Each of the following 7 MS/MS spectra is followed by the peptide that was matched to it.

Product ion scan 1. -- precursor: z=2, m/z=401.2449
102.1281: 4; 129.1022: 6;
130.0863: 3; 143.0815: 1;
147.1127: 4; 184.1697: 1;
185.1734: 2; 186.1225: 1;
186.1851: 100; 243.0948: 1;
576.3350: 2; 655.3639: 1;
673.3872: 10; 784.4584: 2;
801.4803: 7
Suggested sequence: KPAATSVK (0.90)
Intensity explained: 21%
Peak labels: y1-H2O+ at 129.1022; y1-NH3+ at 130.0863; y1+ at 147.1127; y6+ at 576.3350; y7+ at 673.3872; precursor+ at 801.4803

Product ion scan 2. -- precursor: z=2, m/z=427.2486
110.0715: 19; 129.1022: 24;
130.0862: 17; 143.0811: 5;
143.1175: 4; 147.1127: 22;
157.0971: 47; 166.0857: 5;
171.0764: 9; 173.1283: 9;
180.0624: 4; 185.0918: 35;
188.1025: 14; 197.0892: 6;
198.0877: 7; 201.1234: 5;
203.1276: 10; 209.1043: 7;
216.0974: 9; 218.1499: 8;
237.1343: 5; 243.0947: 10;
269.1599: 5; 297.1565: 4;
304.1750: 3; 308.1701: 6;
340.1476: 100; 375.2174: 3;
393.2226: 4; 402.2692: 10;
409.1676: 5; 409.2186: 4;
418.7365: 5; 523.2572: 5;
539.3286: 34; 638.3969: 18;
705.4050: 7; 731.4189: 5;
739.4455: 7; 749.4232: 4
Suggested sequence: NTVHALAK (0.99)
Intensity explained: 44%
Peak labels: H immonium at 110.0715; y1-H2O+ at 129.1022; y1-NH3+ at 130.0862; y1+ at 147.1127; a2+ at 188.1025; b2-H2O+ at 198.0877; y2-NH3+ at 201.1234; b2+ at 216.0974; y2+ at 218.1499; b3-H2O+ at 297.1565; VHA internal at 308.1701; HALA internal at 393.2226; y4+ at 402.2692; TVHA internal at 409.2186; precursor-NH3++ at 418.7365; b5+ at 523.2572; y5+ at 539.3286; y6+ at 638.3969; y7+ at 739.4455

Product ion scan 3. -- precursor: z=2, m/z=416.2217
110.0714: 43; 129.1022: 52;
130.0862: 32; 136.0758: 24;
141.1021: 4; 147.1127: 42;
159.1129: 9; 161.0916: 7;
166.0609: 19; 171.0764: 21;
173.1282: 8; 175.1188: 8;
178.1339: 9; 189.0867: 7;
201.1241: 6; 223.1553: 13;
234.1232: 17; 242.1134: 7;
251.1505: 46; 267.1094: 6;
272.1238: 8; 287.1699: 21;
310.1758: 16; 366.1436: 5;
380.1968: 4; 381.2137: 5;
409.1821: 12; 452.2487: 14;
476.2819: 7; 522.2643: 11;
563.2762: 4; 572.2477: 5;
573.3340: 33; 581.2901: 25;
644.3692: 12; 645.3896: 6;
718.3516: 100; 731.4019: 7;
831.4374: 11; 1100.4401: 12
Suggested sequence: LHEAAYK (0.99)
Intensity explained: 67%
Peak labels: H immonium at 110.0714; y1-H2O+ at 129.1022; y1-NH3+ at 130.0862; Y immonium at 136.0758; y1+ at 147.1127; a2+ at 223.1553; b2+ at 251.1505; HE internal at 267.1094; EAA internal at 272.1238; y2+ at 310.1758; b3+ at 380.1968; y3+ at 381.2137; HEAA internal at 409.1821; y4+ at 452.2487; b5+ at 522.2643; y5-H2O+ at 563.2762; y5+ at 581.2901; y6+ at 718.3516; precursor+ at 831.4374

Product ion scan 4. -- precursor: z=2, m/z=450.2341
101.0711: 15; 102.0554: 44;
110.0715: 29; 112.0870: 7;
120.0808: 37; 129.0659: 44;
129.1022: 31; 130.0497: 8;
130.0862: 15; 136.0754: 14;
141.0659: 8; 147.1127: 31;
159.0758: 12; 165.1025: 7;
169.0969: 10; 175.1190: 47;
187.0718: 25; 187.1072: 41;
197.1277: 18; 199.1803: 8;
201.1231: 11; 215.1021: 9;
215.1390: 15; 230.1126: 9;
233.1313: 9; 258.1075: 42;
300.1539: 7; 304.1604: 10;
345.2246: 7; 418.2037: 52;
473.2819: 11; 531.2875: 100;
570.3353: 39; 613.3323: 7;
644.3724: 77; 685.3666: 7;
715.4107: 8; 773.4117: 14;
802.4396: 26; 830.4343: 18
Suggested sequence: DVDPQGLR (0.99)
Intensity explained: 20%
Peak labels: Q immonium at 101.0711; R-NH3 immonium at 112.0870; y1+ at 175.1190; a2+ at 187.1072; b2+ at 215.1021; y3+ at 345.2246; y4+ at 473.2819; y5+ at 570.3353; y6+ at 685.3666

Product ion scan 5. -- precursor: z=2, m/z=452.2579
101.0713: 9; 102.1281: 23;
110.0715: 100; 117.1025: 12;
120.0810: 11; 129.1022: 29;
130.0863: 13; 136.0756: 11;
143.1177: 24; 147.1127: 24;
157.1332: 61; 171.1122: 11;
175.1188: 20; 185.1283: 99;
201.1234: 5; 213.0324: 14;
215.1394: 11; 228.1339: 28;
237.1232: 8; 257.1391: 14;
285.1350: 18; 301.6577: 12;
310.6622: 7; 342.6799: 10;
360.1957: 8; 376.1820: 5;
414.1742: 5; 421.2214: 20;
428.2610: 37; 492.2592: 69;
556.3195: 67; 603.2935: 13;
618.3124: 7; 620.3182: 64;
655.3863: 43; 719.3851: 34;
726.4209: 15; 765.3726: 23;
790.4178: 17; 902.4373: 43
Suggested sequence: LAVQAVM[Oxidation]R (0.99)
Intensity explained: 56%
Peak labels: Q immonium at 101.0713; a2+ at 157.1332; y1+ at 175.1188; b2+ at 185.1283; y5++ at 310.6622; y6++ at 360.1957; y3+ at 421.2214; y4-CH4SO+ at 428.2610; y4+ at 492.2592; y5-CH4SO+ at 556.3195; y5-NH3+ at 603.2935; y5+ at 620.3182; y6-CH4SO+ at 655.3863; y6+ at 719.3851; y7-CH4SO+ at 726.4209; y7+ at 790.4178

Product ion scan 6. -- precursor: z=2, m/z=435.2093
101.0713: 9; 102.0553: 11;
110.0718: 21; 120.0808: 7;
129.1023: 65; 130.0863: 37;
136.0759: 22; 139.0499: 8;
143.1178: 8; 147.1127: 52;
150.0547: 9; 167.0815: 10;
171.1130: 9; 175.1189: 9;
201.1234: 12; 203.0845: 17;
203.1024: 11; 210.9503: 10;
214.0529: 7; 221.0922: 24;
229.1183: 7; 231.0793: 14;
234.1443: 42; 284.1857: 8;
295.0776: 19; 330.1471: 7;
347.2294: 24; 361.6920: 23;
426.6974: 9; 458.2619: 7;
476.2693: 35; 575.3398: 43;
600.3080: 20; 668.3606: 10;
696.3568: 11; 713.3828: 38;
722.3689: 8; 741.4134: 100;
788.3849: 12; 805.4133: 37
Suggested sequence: M[Oxidation]M[Oxidation]VELSK (0.99)
Intensity explained: 47%
Peak labels: E immonium at 102.0553; y1-H2O+ at 129.1023; y1-NH3+ at 130.0863; y1+ at 147.1127; b2-CH4SO+ at 231.0793; y2+ at 234.1443; b2+ at 295.0776; b3-CH4SO+ at 330.1471; y3+ at 347.2294; y6++ at 361.6920; precursor-NH3++ at 426.6974; y4-H2O+ at 458.2619; y4+ at 476.2693; y5+ at 575.3398; y6+ at 722.3689

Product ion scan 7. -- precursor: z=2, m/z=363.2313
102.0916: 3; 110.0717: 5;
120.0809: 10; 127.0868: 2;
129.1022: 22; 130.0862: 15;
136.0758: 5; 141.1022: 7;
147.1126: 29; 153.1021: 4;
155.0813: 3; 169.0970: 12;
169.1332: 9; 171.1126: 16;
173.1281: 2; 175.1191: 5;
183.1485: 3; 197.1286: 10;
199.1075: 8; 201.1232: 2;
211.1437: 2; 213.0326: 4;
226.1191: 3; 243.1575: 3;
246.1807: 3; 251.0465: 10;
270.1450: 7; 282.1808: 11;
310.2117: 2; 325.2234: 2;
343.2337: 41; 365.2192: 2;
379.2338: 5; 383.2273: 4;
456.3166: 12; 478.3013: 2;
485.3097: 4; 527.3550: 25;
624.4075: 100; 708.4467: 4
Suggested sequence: TPALPVK (0.99)
Intensity explained: 84%
Peak labels: y1-H2O+ at 129.1022; y1-NH3+ at 130.0862; PA-CO internal at 141.1022; y1+ at 147.1126; PA internal at 169.0970; PV-CO internal at 169.1332; a2+ at 171.1126; LP-CO internal at 183.1485; PV internal at 197.1286; b2+ at 199.1075; LP internal at 211.1437; y2+ at 246.1807; b3+ at 270.1450; PAL internal at 282.1808; LPV internal at 310.2117; y3-H2O+ at 325.2234; y3+ at 343.2337; b4-H2O+ at 365.2192; PALP internal at 379.2338; b4+ at 383.2273; y4+ at 456.3166; PALPV internal at 478.3013; y5+ at 527.3550; y6+ at 624.4075

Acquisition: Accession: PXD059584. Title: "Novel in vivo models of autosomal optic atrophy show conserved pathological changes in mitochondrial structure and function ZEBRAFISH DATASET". Sample organism: Danio rerio. The study tests how loss of Opa1, the gene behind autosomal optic atrophy, affects mitochondrial proteins in vivo, using zebrafish opa1 crispant larvae. Heads of opa1 crispant and buffer-injected control larvae at about 123 hours post fertilisation were compared by label-free proteomics. The sample: material: larval heads. Proteins were subjected to digestion with trypsin. The mass spectrometer used for acquisition was Q Exactive. These are deconvoluted peaks, so an ion of higher charge, the precursor included, can appear at its 1+ m/z.